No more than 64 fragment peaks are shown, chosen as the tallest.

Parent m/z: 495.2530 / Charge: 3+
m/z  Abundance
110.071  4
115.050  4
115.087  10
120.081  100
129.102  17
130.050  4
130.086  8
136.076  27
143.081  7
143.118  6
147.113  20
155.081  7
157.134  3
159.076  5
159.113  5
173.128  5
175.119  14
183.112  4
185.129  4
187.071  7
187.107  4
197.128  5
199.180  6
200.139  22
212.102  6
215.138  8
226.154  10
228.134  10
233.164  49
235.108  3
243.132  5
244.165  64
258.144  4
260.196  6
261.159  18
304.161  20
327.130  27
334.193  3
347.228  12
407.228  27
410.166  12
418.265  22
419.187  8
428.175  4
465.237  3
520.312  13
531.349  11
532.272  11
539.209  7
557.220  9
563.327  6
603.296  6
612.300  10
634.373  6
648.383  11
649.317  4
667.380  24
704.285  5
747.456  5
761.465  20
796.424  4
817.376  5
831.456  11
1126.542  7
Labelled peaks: 120.081 immonium F; 244.165 y2; 233.164 a2; 407.228 y3; 136.076 immonium Y; 327.130 int PGGD; 667.380 y5; 147.113 y1; 261.159 b2; 129.102 y1-18; 520.312 y4; 612.300 y11(2+); 226.154 y2-18; 557.220 int PGGDTE; 130.086 y1-17; 1126.542 y10; 155.081 int PG; 212.102 int PGG; 603.296 y11-18(2+); 817.376 b8; 115.050 int GG; 796.424 y6; 428.175 int PGGDT; 334.193 y5(2+)
Peptide matches:
1. IFPGGDTEFLYPK [99%]
Elemental formula: C72H102N14O20 | Monoisotopic mass: 1482.7395 Da | Mass error: -1.6 ppm | Share of listed intensity explained: 59% | Bond coverage: 8 of 12 | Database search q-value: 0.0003 | Observed mass: 1482.737 Da | Order not shown by the fragments: I1-F2, G4-T7

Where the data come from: Sample details: organism: Synechococcus; treatment: cyanophage infection. The protease here was trypsin. Data were collected with HCD fragmentation on Q Exactive.